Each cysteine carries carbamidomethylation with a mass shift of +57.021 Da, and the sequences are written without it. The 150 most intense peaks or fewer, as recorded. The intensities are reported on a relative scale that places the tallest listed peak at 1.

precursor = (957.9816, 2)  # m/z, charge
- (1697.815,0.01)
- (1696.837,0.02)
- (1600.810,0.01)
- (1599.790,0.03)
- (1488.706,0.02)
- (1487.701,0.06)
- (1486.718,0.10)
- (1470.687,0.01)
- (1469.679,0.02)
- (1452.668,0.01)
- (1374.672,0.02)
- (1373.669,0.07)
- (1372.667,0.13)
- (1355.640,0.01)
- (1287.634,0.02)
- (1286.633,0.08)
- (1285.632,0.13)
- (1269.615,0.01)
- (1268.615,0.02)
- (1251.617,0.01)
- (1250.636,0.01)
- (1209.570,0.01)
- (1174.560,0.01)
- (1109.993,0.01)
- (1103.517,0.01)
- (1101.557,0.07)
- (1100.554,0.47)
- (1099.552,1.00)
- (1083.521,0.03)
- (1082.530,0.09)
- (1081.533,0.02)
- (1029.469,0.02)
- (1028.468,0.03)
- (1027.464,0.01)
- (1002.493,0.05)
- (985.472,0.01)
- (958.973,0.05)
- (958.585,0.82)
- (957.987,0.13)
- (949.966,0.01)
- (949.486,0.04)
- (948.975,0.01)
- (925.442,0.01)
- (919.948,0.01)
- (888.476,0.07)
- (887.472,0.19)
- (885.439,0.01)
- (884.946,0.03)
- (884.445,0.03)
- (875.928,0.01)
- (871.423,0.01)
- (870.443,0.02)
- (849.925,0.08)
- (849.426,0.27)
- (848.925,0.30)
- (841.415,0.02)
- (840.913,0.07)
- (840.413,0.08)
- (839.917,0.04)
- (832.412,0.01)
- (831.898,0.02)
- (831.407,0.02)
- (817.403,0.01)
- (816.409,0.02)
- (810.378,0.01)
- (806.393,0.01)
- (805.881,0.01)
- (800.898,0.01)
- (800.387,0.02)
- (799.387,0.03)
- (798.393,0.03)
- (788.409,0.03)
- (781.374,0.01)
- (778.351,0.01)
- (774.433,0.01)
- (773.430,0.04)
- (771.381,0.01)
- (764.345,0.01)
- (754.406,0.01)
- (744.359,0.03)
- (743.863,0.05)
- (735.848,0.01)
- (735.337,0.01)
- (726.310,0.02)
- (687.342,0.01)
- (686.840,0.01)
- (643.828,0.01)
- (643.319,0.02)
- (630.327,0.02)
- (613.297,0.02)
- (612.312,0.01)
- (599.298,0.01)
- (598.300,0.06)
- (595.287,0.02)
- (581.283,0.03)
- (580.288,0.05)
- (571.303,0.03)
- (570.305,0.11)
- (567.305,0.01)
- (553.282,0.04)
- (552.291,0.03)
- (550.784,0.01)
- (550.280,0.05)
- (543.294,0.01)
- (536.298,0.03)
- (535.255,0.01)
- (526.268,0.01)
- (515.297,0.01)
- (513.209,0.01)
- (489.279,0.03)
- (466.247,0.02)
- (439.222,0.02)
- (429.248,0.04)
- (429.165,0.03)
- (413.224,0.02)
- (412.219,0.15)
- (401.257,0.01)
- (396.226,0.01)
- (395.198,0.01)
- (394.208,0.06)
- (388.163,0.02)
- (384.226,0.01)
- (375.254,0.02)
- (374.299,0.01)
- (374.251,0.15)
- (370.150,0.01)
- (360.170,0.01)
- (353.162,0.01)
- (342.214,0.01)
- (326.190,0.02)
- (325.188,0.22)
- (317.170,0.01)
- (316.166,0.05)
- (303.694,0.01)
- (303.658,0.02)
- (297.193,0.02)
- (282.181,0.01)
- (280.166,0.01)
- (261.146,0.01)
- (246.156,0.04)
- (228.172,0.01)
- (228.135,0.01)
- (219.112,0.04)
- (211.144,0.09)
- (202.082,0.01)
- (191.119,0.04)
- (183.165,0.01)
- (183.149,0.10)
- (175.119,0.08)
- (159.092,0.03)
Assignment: FAPLNSWPDNGNLDKAR
Certainty: 0.99
Other possibilities: nothing close
Molecular formula: C85H127N25O26 | Calculated mass: 1913.9384 Da | Precursor mass error: +5.3 ppm | Matched intensity: 71% | Backbone bonds with an ion: 14 of 16 | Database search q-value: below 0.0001 | Order taken from the database: G11-L13
Peak annotations:
m/z 159.092: W immonium
m/z 175.119: y1
m/z 183.149: internal-PL-CO
m/z 191.119: a2
m/z 202.082: internal-NS
m/z 211.144: internal-PL
m/z 219.112: b2
m/z 228.135: internal-LN
m/z 246.156: y2
m/z 282.181: internal-APL
m/z 316.166: b3
m/z 317.170: b3 isotope
m/z 325.188: internal-PLN
m/z 326.190: internal-PLN isotope
m/z 370.150: internal-NSW-H2O
m/z 374.251: y3
m/z 375.254: y3 isotope
m/z 388.163: internal-NSW
m/z 396.226: internal-APLN
m/z 401.257: a4
m/z 412.219: internal-PLNS
m/z 413.224: internal-PLNS isotope
m/z 429.248: b4
m/z 489.279: y4
m/z 513.209: internal-WPDN
m/z 515.297: a5
m/z 526.268: b5-NH3
m/z 543.294: b5
m/z 550.280: y10^2+
m/z 550.784: y10^2+ isotope
m/z 598.300: internal-PLNSW
m/z 599.298: internal-PLNSW isotope
m/z 612.312: b6-H2O
m/z 613.297: b6-NH3
m/z 630.327: b6
m/z 643.319: y11^2+
m/z 686.840: y12^2+
m/z 687.342: y12^2+ isotope
m/z 735.337: y13-NH3^2+
m/z 743.863: y13^2+
m/z 744.359: y13^2+ isotope
m/z 773.430: y7
m/z 774.433: y7 isotope
m/z 788.409: a7
m/z 798.393: b7-H2O
m/z 799.387: b7-NH3
m/z 800.387: b7-NH3 isotope
m/z 816.409: b7
m/z 839.917: y15-H2O^2+
m/z 840.413: y15-NH3^2+
m/z 840.913: y15-NH3^2+ isotope
m/z 841.415: y15-NH3^2+ 2nd isotope
m/z 848.925: y15^2+
m/z 849.426: y15^2+ isotope
m/z 849.925: y15^2+ 2nd isotope
m/z 870.443: y8-NH3
m/z 875.928: y16-NH3^2+
m/z 884.445: y16^2+
m/z 884.946: y16^2+ isotope
m/z 887.472: y8
m/z 888.476: y8 isotope
m/z 948.975: precursor-H2O^2+
m/z 985.472: y9-NH3
m/z 1002.493: y9
m/z 1081.533: y10-H2O
m/z 1082.530: y10-NH3
m/z 1099.552: y10
m/z 1100.554: y10 isotope
m/z 1101.557: y10 2nd isotope
m/z 1268.615: y11-NH3
m/z 1269.615: y11-NH3 isotope
m/z 1285.632: y11
m/z 1286.633: y11 isotope
m/z 1287.634: y11 2nd isotope
m/z 1355.640: y12-NH3
m/z 1372.667: y12
m/z 1373.669: y12 isotope
m/z 1374.672: y12 2nd isotope
m/z 1469.679: y13-NH3
m/z 1470.687: y13-NH3 isotope
m/z 1486.718: y13
m/z 1599.790: y14
m/z 1696.837: y15

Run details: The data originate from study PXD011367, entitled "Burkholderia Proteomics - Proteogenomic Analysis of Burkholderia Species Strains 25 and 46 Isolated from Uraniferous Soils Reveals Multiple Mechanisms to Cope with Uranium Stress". Species of origin: Burkholderia sp. H5.7(2011). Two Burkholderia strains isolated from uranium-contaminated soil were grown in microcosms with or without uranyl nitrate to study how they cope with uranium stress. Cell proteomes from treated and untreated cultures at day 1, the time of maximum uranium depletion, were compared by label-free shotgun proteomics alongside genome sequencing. Recorded for this sample: strain: SRS-46; genome: SAMN08567954; material: cells; treatment: untreated (no uranium); dose: 0 µM uranium; time: 1 day; medium: 4 M medium with 0.04% yeast extract. The proteins were cleaved with trypsin. The experiment used Q Exactive as its mass spectrometer.